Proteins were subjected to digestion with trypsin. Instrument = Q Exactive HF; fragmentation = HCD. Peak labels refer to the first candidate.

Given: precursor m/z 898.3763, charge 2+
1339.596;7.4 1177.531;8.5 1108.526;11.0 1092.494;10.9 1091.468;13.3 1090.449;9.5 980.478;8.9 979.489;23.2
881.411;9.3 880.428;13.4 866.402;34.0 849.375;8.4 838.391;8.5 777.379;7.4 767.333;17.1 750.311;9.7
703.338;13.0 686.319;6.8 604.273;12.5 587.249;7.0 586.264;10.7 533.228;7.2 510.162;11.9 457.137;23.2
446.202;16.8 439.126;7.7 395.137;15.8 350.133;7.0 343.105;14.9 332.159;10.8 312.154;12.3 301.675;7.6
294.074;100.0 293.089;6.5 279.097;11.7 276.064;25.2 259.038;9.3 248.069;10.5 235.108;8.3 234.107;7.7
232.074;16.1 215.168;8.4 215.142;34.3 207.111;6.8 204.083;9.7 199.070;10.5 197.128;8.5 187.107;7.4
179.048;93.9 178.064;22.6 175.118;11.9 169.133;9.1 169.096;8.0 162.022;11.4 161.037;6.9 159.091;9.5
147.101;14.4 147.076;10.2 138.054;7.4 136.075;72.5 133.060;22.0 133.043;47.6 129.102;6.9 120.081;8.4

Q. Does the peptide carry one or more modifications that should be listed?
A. Yes. Modification(s): carbamidomethylation on C11 and carbamidomethylation on C15.

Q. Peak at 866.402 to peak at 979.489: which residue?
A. The interval measures 113.087 and matches leucine or isoleucine (L/I), residue mass 113.084.

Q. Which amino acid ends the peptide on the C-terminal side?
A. C = cysteine.

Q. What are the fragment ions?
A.
m/z 179.048: y1
m/z 294.074: y2
m/z 457.137: y3
m/z 197.128: b2
m/z 703.338: b7
m/z 866.402: b8
m/z 979.489: b9
m/z 1108.526: b10
m/z 1339.596: b12
m/z 161.037: y1-H2O
m/z 276.064: y2-H2O
m/z 439.126: y3-H2O
m/z 510.162: y4-H2O
m/z 686.319: b7-NH3
m/z 849.375: b8-NH3
m/z 169.133: a2
m/z 169.096: PA internal
m/z 207.111: AY-CO internal
m/z 232.074: C[Carbamidomethyl]A internal
m/z 235.108: AY internal
m/z 279.097: YD internal
m/z 332.159: PAY internal
m/z 350.133: AYD internal
m/z 395.137: C[Carbamidomethyl]AY internal
m/z 446.202: PAYN internal
m/z 604.273: PAYNSA internal
m/z 133.043: imm(C(cam))
m/z 136.075: imm(Y)

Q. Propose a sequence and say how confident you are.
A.
#1 VPAYNSAYIEC[Carbamidomethyl]AYDC[Carbamidomethyl], 90%

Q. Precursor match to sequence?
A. A theoretical m/z of 898.3687 puts the error at +8.4 ppm.

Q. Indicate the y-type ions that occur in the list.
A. y1, y2 and y3.

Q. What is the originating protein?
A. Mucin-2 (Fcgbpl1, E9PVG8), residues 663 to 677.